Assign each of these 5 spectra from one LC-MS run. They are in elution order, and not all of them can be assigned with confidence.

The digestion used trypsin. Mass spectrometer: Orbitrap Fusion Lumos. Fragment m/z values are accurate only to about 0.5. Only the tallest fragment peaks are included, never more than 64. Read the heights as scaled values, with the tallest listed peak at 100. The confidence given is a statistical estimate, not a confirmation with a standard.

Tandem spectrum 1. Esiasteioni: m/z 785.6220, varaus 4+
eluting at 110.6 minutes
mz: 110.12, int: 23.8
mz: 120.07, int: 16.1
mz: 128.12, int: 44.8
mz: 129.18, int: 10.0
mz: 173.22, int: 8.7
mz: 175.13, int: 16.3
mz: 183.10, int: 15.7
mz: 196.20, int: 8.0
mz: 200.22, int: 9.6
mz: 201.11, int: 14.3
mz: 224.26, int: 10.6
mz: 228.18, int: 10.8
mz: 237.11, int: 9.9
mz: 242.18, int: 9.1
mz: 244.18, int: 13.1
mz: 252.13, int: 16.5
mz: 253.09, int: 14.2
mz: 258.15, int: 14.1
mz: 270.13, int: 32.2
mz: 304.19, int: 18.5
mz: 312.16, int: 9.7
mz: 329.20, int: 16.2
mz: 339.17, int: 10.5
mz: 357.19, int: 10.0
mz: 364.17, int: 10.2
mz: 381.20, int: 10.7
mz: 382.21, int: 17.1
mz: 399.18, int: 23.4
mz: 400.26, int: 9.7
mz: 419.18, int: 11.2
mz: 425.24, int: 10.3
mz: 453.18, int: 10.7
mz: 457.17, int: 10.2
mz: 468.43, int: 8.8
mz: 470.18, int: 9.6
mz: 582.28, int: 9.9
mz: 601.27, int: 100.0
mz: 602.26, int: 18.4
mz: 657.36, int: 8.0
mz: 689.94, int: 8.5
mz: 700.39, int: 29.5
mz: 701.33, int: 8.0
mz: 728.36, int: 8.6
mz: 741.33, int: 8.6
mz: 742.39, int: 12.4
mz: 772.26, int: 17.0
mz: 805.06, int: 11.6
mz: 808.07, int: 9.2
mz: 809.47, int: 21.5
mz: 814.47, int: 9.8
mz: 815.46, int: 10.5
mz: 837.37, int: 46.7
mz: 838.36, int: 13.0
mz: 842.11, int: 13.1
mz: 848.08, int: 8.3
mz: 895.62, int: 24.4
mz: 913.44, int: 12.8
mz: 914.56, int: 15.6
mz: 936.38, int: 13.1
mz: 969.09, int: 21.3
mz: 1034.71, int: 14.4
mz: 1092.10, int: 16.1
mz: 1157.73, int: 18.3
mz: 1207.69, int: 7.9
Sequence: [Acetyl]-LNEAEQVMDMFGDHFGLNIVHVPAEER
How sure: toss-up
Peak annotations:
mz: 110.12, int: 23.8 = immonium H
mz: 120.07, int: 16.1 = immonium F
mz: 128.12, int: 44.8 = a1
mz: 129.18, int: 10.0 = ?
mz: 173.22, int: 8.7 = ?
mz: 175.13, int: 16.3 = y1
mz: 183.10, int: 15.7 = ?
mz: 196.20, int: 8.0 = ?
mz: 200.22, int: 9.6 = ?
mz: 201.11, int: 14.3 = ?
mz: 224.26, int: 10.6 = ?
mz: 228.18, int: 10.8 = ?
mz: 237.11, int: 9.9 = ?
mz: 242.18, int: 9.1 = a2
mz: 244.18, int: 13.1 = ?
mz: 252.13, int: 16.5 = b2-H2O
mz: 253.09, int: 14.2 = ?
mz: 258.15, int: 14.1 = ?
mz: 270.13, int: 32.2 = b2
mz: 304.19, int: 18.5 = y2
mz: 312.16, int: 9.7 = ?
mz: 329.20, int: 16.2 = ?
mz: 339.17, int: 10.5 = ?
mz: 357.19, int: 10.0 = ?
mz: 364.17, int: 10.2 = ?
mz: 381.20, int: 10.7 = b3-H2O
mz: 382.21, int: 17.1 = ?
mz: 399.18, int: 23.4 = b3
mz: 400.26, int: 9.7 = ?
mz: 419.18, int: 11.2 = y7 2+
mz: 425.24, int: 10.3 = ?
mz: 453.18, int: 10.7 = b4-NH3
mz: 457.17, int: 10.2 = ?
mz: 468.43, int: 8.8 = ?
mz: 470.18, int: 9.6 = b4
mz: 582.28, int: 9.9 = b5-NH3 or y10 2+
mz: 601.27, int: 100.0 = y5
mz: 602.26, int: 18.4 = y5 isotope
mz: 657.36, int: 8.0 = ?
mz: 689.94, int: 8.5 = ?
mz: 700.39, int: 29.5 = y6
mz: 701.33, int: 8.0 = y6 isotope
mz: 728.36, int: 8.6 = ?
mz: 741.33, int: 8.6 = ?
mz: 742.39, int: 12.4 = ?
mz: 772.26, int: 17.0 = ?
mz: 805.06, int: 11.6 = ?
mz: 808.07, int: 9.2 = ?
mz: 809.47, int: 21.5 = y14 2+
mz: 814.47, int: 9.8 = ?
mz: 815.46, int: 10.5 = ?
mz: 837.37, int: 46.7 = y7
mz: 838.36, int: 13.0 = y7 isotope
mz: 842.11, int: 13.1 = ?
mz: 848.08, int: 8.3 = y22 3+
mz: 895.62, int: 24.4 = y16 2+
mz: 913.44, int: 12.8 = ?
mz: 914.56, int: 15.6 = ?
mz: 936.38, int: 13.1 = y8
mz: 969.09, int: 21.3 = y17 2+
mz: 1034.71, int: 14.4 = y18 2+
mz: 1092.10, int: 16.1 = y19 2+
mz: 1157.73, int: 18.3 = y20 2+
mz: 1207.69, int: 7.9 = ?

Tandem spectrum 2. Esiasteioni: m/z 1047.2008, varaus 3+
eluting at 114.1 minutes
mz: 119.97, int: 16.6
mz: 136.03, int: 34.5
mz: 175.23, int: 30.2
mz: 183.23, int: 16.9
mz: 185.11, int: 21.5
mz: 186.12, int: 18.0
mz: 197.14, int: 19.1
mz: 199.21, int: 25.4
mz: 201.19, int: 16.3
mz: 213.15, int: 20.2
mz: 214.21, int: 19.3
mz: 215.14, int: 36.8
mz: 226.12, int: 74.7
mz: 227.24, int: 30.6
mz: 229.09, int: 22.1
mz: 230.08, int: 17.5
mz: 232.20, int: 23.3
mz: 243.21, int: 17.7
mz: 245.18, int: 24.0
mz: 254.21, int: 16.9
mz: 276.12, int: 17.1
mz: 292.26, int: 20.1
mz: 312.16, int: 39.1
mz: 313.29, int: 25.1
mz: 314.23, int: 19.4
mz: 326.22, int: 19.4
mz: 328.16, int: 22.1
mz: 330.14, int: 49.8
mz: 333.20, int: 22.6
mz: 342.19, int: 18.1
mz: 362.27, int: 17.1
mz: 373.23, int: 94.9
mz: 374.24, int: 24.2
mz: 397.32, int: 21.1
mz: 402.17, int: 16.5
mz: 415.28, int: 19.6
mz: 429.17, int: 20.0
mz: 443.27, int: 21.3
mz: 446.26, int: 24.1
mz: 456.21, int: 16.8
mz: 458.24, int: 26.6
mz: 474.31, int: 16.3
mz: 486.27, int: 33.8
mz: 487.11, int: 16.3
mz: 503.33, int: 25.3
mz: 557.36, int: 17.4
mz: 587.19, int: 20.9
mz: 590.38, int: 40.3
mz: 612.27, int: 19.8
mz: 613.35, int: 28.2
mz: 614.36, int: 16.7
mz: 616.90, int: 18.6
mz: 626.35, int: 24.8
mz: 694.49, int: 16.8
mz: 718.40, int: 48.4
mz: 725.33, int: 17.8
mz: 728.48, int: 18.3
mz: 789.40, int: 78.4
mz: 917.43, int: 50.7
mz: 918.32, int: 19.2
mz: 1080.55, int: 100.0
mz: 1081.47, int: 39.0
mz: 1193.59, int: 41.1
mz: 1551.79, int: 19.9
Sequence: ELGSKEPFQLLETTPQ[Deamidated]FIYQAQSGLTGR
How sure: toss-up
Not ruled out: ELGSKEPFQ[Deamidated]LLETTPQFIYQAQSGLTGR [long shot]; ELGSKEPFQLLETTPQFIYQAQSGLTGR at M+1 [long shot]
A deamidated peptide is hard to tell from a heavier isotope of the unmodified one.
Peak annotations, taking the likeliest candidate:
mz: 119.97, int: 16.6 = immonium F
mz: 136.03, int: 34.5 = immonium Y
mz: 175.23, int: 30.2 = y1
mz: 183.23, int: 16.9 = ?
mz: 185.11, int: 21.5 = ?
mz: 186.12, int: 18.0 = ?
mz: 197.14, int: 19.1 = ?
mz: 199.21, int: 25.4 = ?
mz: 201.19, int: 16.3 = ?
mz: 213.15, int: 20.2 = ?
mz: 214.21, int: 19.3 = ?
mz: 215.14, int: 36.8 = a2
mz: 226.12, int: 74.7 = ?
mz: 227.24, int: 30.6 = ?
mz: 229.09, int: 22.1 = ?
mz: 230.08, int: 17.5 = ?
mz: 232.20, int: 23.3 = y2
mz: 243.21, int: 17.7 = b2
mz: 245.18, int: 24.0 = ?
mz: 254.21, int: 16.9 = ?
mz: 276.12, int: 17.1 = ?
mz: 292.26, int: 20.1 = ?
mz: 312.16, int: 39.1 = ?
mz: 313.29, int: 25.1 = ?
mz: 314.23, int: 19.4 = ?
mz: 326.22, int: 19.4 = ?
mz: 328.16, int: 22.1 = ?
mz: 330.14, int: 49.8 = ?
mz: 333.20, int: 22.6 = y3
mz: 342.19, int: 18.1 = ?
mz: 362.27, int: 17.1 = ?
mz: 373.23, int: 94.9 = ?
mz: 374.24, int: 24.2 = ?
mz: 397.32, int: 21.1 = ?
mz: 402.17, int: 16.5 = ?
mz: 415.28, int: 19.6 = ?
mz: 429.17, int: 20.0 = y4-NH3
mz: 443.27, int: 21.3 = ?
mz: 446.26, int: 24.1 = y4
mz: 456.21, int: 16.8 = ?
mz: 458.24, int: 26.6 = ?
mz: 474.31, int: 16.3 = ?
mz: 486.27, int: 33.8 = y5-NH3
mz: 487.11, int: 16.3 = ?
mz: 503.33, int: 25.3 = y5
mz: 557.36, int: 17.4 = ?
mz: 587.19, int: 20.9 = ?
mz: 590.38, int: 40.3 = y6
mz: 612.27, int: 19.8 = ?
mz: 613.35, int: 28.2 = ?
mz: 614.36, int: 16.7 = ?
mz: 616.90, int: 18.6 = ?
mz: 626.35, int: 24.8 = b6-H2O
mz: 694.49, int: 16.8 = ?
mz: 718.40, int: 48.4 = y7
mz: 725.33, int: 17.8 = ?
mz: 728.48, int: 18.3 = ?
mz: 789.40, int: 78.4 = y8
mz: 917.43, int: 50.7 = y9
mz: 918.32, int: 19.2 = y9 isotope
mz: 1080.55, int: 100.0 = y10
mz: 1081.47, int: 39.0 = y10 isotope
mz: 1193.59, int: 41.1 = y11
mz: 1551.79, int: 19.9 = ?

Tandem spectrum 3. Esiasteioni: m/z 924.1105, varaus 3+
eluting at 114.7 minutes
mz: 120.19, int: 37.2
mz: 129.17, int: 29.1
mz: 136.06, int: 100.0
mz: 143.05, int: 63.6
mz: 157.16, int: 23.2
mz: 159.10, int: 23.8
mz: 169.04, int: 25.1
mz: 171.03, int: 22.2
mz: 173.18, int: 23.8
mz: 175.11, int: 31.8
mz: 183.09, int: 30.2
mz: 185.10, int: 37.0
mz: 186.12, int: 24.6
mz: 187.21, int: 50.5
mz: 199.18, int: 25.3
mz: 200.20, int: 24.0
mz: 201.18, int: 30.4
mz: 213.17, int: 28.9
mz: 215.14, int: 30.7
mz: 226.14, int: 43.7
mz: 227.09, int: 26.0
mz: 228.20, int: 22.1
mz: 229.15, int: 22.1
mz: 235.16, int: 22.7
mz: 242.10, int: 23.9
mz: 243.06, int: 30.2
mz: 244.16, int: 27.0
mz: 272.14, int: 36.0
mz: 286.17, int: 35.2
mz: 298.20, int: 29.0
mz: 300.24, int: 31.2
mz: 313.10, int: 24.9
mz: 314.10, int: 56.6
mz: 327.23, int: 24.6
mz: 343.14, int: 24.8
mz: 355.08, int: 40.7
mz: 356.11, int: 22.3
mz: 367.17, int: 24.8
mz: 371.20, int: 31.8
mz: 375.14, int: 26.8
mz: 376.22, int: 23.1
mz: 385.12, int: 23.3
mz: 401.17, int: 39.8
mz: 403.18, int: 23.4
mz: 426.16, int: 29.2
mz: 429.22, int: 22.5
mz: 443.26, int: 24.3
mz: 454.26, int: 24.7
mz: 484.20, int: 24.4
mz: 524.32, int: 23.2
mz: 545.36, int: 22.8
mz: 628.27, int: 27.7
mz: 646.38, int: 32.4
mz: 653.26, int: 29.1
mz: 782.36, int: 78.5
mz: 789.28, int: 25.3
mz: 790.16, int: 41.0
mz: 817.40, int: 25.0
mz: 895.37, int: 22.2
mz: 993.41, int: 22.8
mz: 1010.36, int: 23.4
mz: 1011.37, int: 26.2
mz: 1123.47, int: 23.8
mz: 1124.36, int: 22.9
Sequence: APNIQEMFFSNSGGASMNPFLKPER at M+1
How sure: toss-up
Peak annotations:
mz: 120.19, int: 37.2 = immonium F
mz: 129.17, int: 29.1 = ?
mz: 136.06, int: 100.0 = ?
mz: 143.05, int: 63.6 = ?
mz: 157.16, int: 23.2 = y1-H2O
mz: 159.10, int: 23.8 = ?
mz: 169.04, int: 25.1 = b2
mz: 171.03, int: 22.2 = ?
mz: 173.18, int: 23.8 = ?
mz: 175.11, int: 31.8 = y1
mz: 183.09, int: 30.2 = ?
mz: 185.10, int: 37.0 = ?
mz: 186.12, int: 24.6 = ?
mz: 187.21, int: 50.5 = ?
mz: 199.18, int: 25.3 = ?
mz: 200.20, int: 24.0 = ?
mz: 201.18, int: 30.4 = y3 2+
mz: 213.17, int: 28.9 = ?
mz: 215.14, int: 30.7 = ?
mz: 226.14, int: 43.7 = ?
mz: 227.09, int: 26.0 = ?
mz: 228.20, int: 22.1 = ?
mz: 229.15, int: 22.1 = ?
mz: 235.16, int: 22.7 = ?
mz: 242.10, int: 23.9 = ?
mz: 243.06, int: 30.2 = ?
mz: 244.16, int: 27.0 = ?
mz: 272.14, int: 36.0 = ?
mz: 286.17, int: 35.2 = ?
mz: 298.20, int: 29.0 = ?
mz: 300.24, int: 31.2 = ?
mz: 313.10, int: 24.9 = ?
mz: 314.10, int: 56.6 = ?
mz: 327.23, int: 24.6 = ?
mz: 343.14, int: 24.8 = ?
mz: 355.08, int: 40.7 = ?
mz: 356.11, int: 22.3 = ?
mz: 367.17, int: 24.8 = ?
mz: 371.20, int: 31.8 = ?
mz: 375.14, int: 26.8 = ?
mz: 376.22, int: 23.1 = ?
mz: 385.12, int: 23.3 = ?
mz: 401.17, int: 39.8 = y3
mz: 403.18, int: 23.4 = ?
mz: 426.16, int: 29.2 = ?
mz: 429.22, int: 22.5 = ?
mz: 443.26, int: 24.3 = ?
mz: 454.26, int: 24.7 = ?
mz: 484.20, int: 24.4 = ?
mz: 524.32, int: 23.2 = b5
mz: 545.36, int: 22.8 = ?
mz: 628.27, int: 27.7 = ?
mz: 646.38, int: 32.4 = ?
mz: 653.26, int: 29.1 = b6
mz: 782.36, int: 78.5 = ?
mz: 789.28, int: 25.3 = y6
mz: 790.16, int: 41.0 = ?
mz: 817.40, int: 25.0 = ?
mz: 895.37, int: 22.2 = ?
mz: 993.41, int: 22.8 = y18 2+
mz: 1010.36, int: 23.4 = ?
mz: 1011.37, int: 26.2 = ?
mz: 1123.47, int: 23.8 = y20 2+
mz: 1124.36, int: 22.9 = ?

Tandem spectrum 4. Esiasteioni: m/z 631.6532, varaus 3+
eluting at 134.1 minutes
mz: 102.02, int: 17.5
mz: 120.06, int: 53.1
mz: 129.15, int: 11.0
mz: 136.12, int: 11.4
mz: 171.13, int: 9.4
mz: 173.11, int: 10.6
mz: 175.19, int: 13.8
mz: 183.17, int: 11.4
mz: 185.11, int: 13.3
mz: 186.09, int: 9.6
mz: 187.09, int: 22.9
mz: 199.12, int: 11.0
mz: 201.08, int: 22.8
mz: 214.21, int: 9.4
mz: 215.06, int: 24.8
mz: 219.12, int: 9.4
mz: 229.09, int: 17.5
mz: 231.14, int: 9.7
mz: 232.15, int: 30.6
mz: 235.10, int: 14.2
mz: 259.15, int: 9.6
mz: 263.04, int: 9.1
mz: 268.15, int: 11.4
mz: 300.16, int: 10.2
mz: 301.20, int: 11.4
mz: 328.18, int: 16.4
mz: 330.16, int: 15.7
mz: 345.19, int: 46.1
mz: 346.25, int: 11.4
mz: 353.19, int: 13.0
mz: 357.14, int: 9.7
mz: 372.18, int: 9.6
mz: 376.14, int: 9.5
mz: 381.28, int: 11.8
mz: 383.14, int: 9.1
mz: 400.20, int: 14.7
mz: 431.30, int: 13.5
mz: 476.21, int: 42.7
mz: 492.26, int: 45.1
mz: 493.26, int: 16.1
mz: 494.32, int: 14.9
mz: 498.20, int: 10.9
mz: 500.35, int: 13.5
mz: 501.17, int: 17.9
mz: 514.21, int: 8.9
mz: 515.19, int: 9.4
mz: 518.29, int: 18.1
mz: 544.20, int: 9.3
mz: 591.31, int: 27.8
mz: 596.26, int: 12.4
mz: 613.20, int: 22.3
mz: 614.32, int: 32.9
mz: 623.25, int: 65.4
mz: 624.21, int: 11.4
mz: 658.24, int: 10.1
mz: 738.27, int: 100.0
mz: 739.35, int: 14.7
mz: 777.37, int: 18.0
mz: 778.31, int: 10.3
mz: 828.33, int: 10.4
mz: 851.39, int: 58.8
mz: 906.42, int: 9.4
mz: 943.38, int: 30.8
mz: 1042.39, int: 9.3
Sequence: LTN[Deamidated]ANVVDDVIDFMLGR
How sure: likely
Not ruled out: LTNAN[Deamidated]VVDDVIDFMLGR [long shot]
These differ only in where the modification sits.
Peak annotations, taking the likeliest candidate:
mz: 102.02, int: 17.5 = ?
mz: 120.06, int: 53.1 = immonium F
mz: 129.15, int: 11.0 = ?
mz: 136.12, int: 11.4 = ?
mz: 171.13, int: 9.4 = ?
mz: 173.11, int: 10.6 = y3 2+
mz: 175.19, int: 13.8 = y1
mz: 183.17, int: 11.4 = ?
mz: 185.11, int: 13.3 = ?
mz: 186.09, int: 9.6 = ?
mz: 187.09, int: 22.9 = a2
mz: 199.12, int: 11.0 = ?
mz: 201.08, int: 22.8 = ?
mz: 214.21, int: 9.4 = ?
mz: 215.06, int: 24.8 = b2
mz: 219.12, int: 9.4 = ?
mz: 229.09, int: 17.5 = ?
mz: 231.14, int: 9.7 = ?
mz: 232.15, int: 30.6 = y2
mz: 235.10, int: 14.2 = ?
mz: 259.15, int: 9.6 = ?
mz: 263.04, int: 9.1 = ?
mz: 268.15, int: 11.4 = ?
mz: 300.16, int: 10.2 = ?
mz: 301.20, int: 11.4 = ?
mz: 328.18, int: 16.4 = y3-NH3
mz: 330.16, int: 15.7 = b3
mz: 345.19, int: 46.1 = y3
mz: 346.25, int: 11.4 = ?
mz: 353.19, int: 13.0 = ?
mz: 357.14, int: 9.7 = ?
mz: 372.18, int: 9.6 = ?
mz: 376.14, int: 9.5 = ?
mz: 381.28, int: 11.8 = ?
mz: 383.14, int: 9.1 = b4-H2O
mz: 400.20, int: 14.7 = ?
mz: 431.30, int: 13.5 = ?
mz: 476.21, int: 42.7 = y4
mz: 492.26, int: 45.1 = ?
mz: 493.26, int: 16.1 = ?
mz: 494.32, int: 14.9 = ?
mz: 498.20, int: 10.9 = b5-NH3
mz: 500.35, int: 13.5 = ?
mz: 501.17, int: 17.9 = ?
mz: 514.21, int: 8.9 = ?
mz: 515.19, int: 9.4 = b5
mz: 518.29, int: 18.1 = ?
mz: 544.20, int: 9.3 = ?
mz: 591.31, int: 27.8 = ?
mz: 596.26, int: 12.4 = b6-H2O
mz: 613.20, int: 22.3 = ?
mz: 614.32, int: 32.9 = b6
mz: 623.25, int: 65.4 = y5
mz: 624.21, int: 11.4 = y5 isotope
mz: 658.24, int: 10.1 = ?
mz: 738.27, int: 100.0 = y6
mz: 739.35, int: 14.7 = y6 isotope
mz: 777.37, int: 18.0 = ?
mz: 778.31, int: 10.3 = ?
mz: 828.33, int: 10.4 = b8
mz: 851.39, int: 58.8 = y7
mz: 906.42, int: 9.4 = ?
mz: 943.38, int: 30.8 = b9
mz: 1042.39, int: 9.3 = b10

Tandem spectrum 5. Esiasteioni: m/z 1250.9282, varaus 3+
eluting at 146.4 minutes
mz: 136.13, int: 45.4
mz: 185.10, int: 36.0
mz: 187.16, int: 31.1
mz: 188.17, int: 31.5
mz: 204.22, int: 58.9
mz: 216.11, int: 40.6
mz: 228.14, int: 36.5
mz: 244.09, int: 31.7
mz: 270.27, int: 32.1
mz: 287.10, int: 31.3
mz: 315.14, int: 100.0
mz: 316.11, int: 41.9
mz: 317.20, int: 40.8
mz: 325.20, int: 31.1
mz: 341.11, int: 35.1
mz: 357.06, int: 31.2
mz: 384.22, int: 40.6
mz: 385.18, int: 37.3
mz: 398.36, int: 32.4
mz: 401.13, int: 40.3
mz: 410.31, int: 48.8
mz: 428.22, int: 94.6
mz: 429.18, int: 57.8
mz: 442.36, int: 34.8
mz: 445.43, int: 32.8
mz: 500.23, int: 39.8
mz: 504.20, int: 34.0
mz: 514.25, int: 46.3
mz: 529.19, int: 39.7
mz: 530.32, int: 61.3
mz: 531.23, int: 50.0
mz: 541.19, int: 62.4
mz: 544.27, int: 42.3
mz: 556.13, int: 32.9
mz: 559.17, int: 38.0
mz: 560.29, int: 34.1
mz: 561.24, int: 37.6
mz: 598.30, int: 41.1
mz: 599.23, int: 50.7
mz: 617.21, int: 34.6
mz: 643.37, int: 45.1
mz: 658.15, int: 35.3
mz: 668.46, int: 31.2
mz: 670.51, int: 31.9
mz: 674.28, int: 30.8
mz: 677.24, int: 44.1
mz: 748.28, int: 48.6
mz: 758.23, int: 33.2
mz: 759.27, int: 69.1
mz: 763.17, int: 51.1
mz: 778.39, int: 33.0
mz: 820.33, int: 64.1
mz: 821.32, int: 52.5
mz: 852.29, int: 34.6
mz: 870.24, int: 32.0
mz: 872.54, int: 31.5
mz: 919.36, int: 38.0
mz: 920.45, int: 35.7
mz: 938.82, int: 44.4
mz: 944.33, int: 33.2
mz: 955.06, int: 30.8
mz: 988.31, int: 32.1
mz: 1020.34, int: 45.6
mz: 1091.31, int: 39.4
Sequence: NTVLMPSYVN[Deamidated]IGAFVDEGTM[Oxidation]VDTWATVGSC[Carbamidomethyl]AQIGK at M+2
How sure: toss-up
Not ruled out: N[Deamidated]TVLMPSYVNIGAFVDEGTM[Oxidation]VDTWATVGSC[Carbamidomethyl]AQIGK at M+2 [toss-up]; NTVLMPSYVNIGAFVDEGTM[Oxidation]VDTWATVGSC[Carbamidomethyl]AQIGK at M+3 [long shot]
A deamidated peptide is hard to tell from a heavier isotope of the unmodified one.
Peak annotations, taking the likeliest candidate:
mz: 136.13, int: 45.4 = immonium Y
mz: 185.10, int: 36.0 = ?
mz: 187.16, int: 31.1 = ?
mz: 188.17, int: 31.5 = a2
mz: 204.22, int: 58.9 = y2
mz: 216.11, int: 40.6 = b2
mz: 228.14, int: 36.5 = ?
mz: 244.09, int: 31.7 = ?
mz: 270.27, int: 32.1 = ?
mz: 287.10, int: 31.3 = a3
mz: 315.14, int: 100.0 = b3
mz: 316.11, int: 41.9 = ?
mz: 317.20, int: 40.8 = y3
mz: 325.20, int: 31.1 = ?
mz: 341.11, int: 35.1 = ?
mz: 357.06, int: 31.2 = ?
mz: 384.22, int: 40.6 = ?
mz: 385.18, int: 37.3 = ?
mz: 398.36, int: 32.4 = ?
mz: 401.13, int: 40.3 = ?
mz: 410.31, int: 48.8 = ?
mz: 428.22, int: 94.6 = b4
mz: 429.18, int: 57.8 = ?
mz: 442.36, int: 34.8 = ?
mz: 445.43, int: 32.8 = ?
mz: 500.23, int: 39.8 = ?
mz: 504.20, int: 34.0 = ?
mz: 514.25, int: 46.3 = ?
mz: 529.19, int: 39.7 = ?
mz: 530.32, int: 61.3 = ?
mz: 531.23, int: 50.0 = ?
mz: 541.19, int: 62.4 = ?
mz: 544.27, int: 42.3 = ?
mz: 556.13, int: 32.9 = ?
mz: 559.17, int: 38.0 = b5
mz: 560.29, int: 34.1 = ?
mz: 561.24, int: 37.6 = ?
mz: 598.30, int: 41.1 = ?
mz: 599.23, int: 50.7 = ?
mz: 617.21, int: 34.6 = ?
mz: 643.37, int: 45.1 = ?
mz: 658.15, int: 35.3 = ?
mz: 668.46, int: 31.2 = ?
mz: 670.51, int: 31.9 = ?
mz: 674.28, int: 30.8 = ?
mz: 677.24, int: 44.1 = ?
mz: 748.28, int: 48.6 = ?
mz: 758.23, int: 33.2 = ?
mz: 759.27, int: 69.1 = ?
mz: 763.17, int: 51.1 = ?
mz: 778.39, int: 33.0 = ?
mz: 820.33, int: 64.1 = y8
mz: 821.32, int: 52.5 = ?
mz: 852.29, int: 34.6 = ?
mz: 870.24, int: 32.0 = ?
mz: 872.54, int: 31.5 = ?
mz: 919.36, int: 38.0 = y9
mz: 920.45, int: 35.7 = ?
mz: 938.82, int: 44.4 = ?
mz: 944.33, int: 33.2 = ?
mz: 955.06, int: 30.8 = b18 2+
mz: 988.31, int: 32.1 = ?
mz: 1020.34, int: 45.6 = y10
mz: 1091.31, int: 39.4 = ?